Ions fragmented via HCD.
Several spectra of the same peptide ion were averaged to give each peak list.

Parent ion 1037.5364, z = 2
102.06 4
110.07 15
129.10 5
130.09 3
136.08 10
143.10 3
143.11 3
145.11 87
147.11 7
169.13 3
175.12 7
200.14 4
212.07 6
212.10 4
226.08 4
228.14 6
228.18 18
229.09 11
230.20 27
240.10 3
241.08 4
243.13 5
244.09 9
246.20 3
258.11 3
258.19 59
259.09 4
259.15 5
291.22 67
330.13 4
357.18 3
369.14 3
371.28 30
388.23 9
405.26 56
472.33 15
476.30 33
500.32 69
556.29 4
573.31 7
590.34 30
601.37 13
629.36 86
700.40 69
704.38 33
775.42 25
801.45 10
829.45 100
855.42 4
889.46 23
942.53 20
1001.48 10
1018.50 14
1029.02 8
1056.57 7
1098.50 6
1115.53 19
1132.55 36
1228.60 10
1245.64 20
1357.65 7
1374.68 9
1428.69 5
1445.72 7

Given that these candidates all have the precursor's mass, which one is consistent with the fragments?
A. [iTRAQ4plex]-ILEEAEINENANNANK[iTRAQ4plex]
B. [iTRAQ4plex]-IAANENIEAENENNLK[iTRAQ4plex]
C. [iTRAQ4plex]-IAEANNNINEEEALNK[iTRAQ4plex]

A, that is, [iTRAQ4plex]-ILEEAEINENANNANK[iTRAQ4plex]. Matched b and y ions per candidate: 20 for A, 2 for B and 3 for C.

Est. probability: 99%
Interpreted peaks: immonium E (102.06); whole tag (145.11); int(IN-CO) (200.14); int(NE-H2O) (226.08); int(IN) (228.14); int(NN) (229.09); a(1) (230.20); int(EE-H2O) (241.08); int(LE) (243.13); int(NE) (244.09); b(1) (258.19); int(EE) (259.09); y(1) (291.22); int(EEA) (330.13); int(EIN) (357.18); b(2) (371.28); y(2)-NH3 (388.23); y(2) (405.26); a(3) (472.33); y(3) (476.30); b(3) (500.32); y(4)-NH3 (573.31); y(4) (590.34); a(4) (601.37); b(4) (629.36); b(5) (700.40); y(5) (704.38); y(6) (775.42); a(6) (801.45); b(6) (829.45); y(7) (889.46); b(7) (942.53); y(8)-NH3 (1001.48); y(8) (1018.50); p-NH3++ (1029.02); b(8) (1056.57); y(9)-NH3 (1115.53); y(9) (1132.55); y(10)-NH3 (1228.60); y(10) (1245.64); y(11)-NH3 (1357.65); y(11) (1374.68); y(12)-NH3 (1428.69); y(12) (1445.72)